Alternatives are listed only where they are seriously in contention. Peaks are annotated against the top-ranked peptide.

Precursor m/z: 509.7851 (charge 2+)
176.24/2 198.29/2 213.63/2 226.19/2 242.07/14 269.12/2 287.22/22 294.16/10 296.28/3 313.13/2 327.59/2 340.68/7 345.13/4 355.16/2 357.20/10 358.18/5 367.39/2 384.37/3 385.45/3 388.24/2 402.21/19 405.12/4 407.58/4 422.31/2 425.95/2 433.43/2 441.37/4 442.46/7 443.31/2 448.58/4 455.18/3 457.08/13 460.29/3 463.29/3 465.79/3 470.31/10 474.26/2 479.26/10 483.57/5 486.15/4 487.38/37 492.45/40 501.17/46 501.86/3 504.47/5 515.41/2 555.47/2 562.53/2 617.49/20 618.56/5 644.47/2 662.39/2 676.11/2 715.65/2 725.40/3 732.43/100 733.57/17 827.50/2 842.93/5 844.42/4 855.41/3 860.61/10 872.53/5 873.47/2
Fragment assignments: 294.16 y2 +FK | 504.47 y4 +PL | 617.49 y5 +L | 732.43 y6 +D | 860.61 y7 +Q | 287.22 b2 +[Carbamidomethyl]-TQ | 402.21 b3 +D | 515.41 b4 +L | 725.40 b6 +PL | 872.53 b7 +F | 269.12 b2-H2O | 384.37 b3-H2O | 855.41 b7-NH3 | 487.38 y4-NH3 or a4 | 501.17 parent-H2O²⁺ | 618.56 y5+i | 733.57 y6+i | 873.47 b7+i
Putative peptide: [Carbamidomethyl]-TQDLPLFK
Match confidence: fairly high, 85%
Explained intensity: 59%
Order taken from the database: P5-L6

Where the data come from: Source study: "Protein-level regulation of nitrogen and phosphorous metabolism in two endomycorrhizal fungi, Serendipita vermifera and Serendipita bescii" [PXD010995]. Taxon: Serendipita vermifera MAFF 305830. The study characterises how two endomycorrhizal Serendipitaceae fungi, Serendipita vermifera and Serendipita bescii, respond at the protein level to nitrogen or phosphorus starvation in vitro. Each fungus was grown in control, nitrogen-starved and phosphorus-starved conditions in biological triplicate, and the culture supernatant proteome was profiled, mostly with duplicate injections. Recorded for this sample: method: 2D LC-MS/MS, LTQ Orbitrap. Peptides were produced with trypsin as the protease. Fragment m/z values are accurate only to about 0.5.